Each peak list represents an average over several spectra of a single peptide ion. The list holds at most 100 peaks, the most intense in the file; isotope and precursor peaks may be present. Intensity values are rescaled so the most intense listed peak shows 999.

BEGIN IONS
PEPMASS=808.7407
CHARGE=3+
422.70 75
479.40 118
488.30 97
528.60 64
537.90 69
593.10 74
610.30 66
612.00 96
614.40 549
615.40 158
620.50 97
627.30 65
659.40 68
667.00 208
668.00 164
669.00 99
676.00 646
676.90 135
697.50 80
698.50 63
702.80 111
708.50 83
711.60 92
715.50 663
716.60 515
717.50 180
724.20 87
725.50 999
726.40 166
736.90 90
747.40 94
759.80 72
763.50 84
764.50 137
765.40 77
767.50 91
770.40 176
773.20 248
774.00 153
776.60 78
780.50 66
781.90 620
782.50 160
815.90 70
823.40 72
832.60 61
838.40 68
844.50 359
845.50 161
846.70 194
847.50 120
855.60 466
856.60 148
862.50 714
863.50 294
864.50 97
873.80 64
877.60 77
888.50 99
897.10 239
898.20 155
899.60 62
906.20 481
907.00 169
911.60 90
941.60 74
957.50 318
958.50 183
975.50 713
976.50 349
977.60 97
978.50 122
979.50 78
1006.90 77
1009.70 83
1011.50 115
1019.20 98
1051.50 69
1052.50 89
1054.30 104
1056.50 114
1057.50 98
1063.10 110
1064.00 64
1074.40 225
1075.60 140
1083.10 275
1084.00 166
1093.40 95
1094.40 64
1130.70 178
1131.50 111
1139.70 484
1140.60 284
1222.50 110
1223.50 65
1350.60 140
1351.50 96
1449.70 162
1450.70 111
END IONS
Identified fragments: b13^2+ 725.50, y7 862.50, y8 975.50, y6 715.50, b12^2+ 676.00, b14^2+ 781.90, y5 614.40, b20^2+ 1139.70, b16^2+ 906.20, b15^2+ 855.60, y8 M+1 976.50, y7 M+1 863.50, b19^2+ 1083.10, b16-H2O^2+ 897.10, b20-H2O^2+ 1130.70, b13 1449.70, y5 M+1 615.40, b12 1350.60, b7 764.50, b9 978.50, b13 M+1 1450.70, y18^2+ 1063.10, b11 1222.50, b18^2+ 1019.20, b11^2+ 612.00, b12 M+1 1351.50, b10 1093.40, b7-NH3 747.40, y12^2+ 724.20, y6-H2O 697.50, b9 M+1 979.50, b7 M+1 765.40, b8 877.60, y9^2+ 537.90, b6-NH3 610.30, b11 M+1 1223.50, b6 627.30, b10 M+1 1094.40, y15^2+ 899.60
Best hit: DALNNVHITDEQVLM(ox)TPEQLK, 99%
Mods: oxidation on M15
Theoretical neutral mass: 2423.2002 Da
Protein match: Phospho-2-dehydro-3-deoxyheptonate aldolase, Tyr-sensitive (aroF, P00888)
Stretches of unproven order: D1-L3, N4-V6, P17-E18

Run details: Biological source: Escherichia coli. Note that fragmentation was by CID. MS2 resolution: low (0.5 m/z tolerance).